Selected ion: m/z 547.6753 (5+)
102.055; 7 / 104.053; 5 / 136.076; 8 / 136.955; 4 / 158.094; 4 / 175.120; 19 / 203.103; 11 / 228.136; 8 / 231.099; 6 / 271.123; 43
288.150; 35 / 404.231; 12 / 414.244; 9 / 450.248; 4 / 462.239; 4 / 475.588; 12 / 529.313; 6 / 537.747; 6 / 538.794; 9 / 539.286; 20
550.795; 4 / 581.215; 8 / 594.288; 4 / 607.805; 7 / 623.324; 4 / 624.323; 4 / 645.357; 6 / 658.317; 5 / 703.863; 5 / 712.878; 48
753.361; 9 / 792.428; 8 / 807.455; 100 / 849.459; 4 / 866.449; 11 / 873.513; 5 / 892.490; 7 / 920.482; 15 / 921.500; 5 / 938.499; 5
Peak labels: 175.120 y(1), 607.805 y(10)^2, 712.878 y(12)^2, 475.588 y(12)^3, 231.099 b(2), 158.094 y(1)-17, 203.103 a(2), 102.055 imm(E), 136.076 imm(Y)
Ranking:
- TENPTHPEQYLPIDQHADRIFGR: possible, 60%
Precursor neutral mass: 2733.340 Da
Likely interfering peptide: MRPFIFGAR (2+), giving 288.150 b(2), 450.248 y(4), 645.357 b(5), 792.428 b(6), 807.455 y(7), 920.482 b(8)

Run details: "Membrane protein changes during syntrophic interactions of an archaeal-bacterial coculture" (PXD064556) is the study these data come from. Organisms in this study: Nitratidesulfovibrio vulgaris str. Hildenborough and Methanococcus maripaludis S2. Sample details: material: whole cells; medium: CCMA medium, anaerobic, 37 °C; time: stationary phase. The proteins were cleaved with trypsin. The peptide ions were fragmented by HCD; the mass spectrometer was Orbitrap Exploris 480.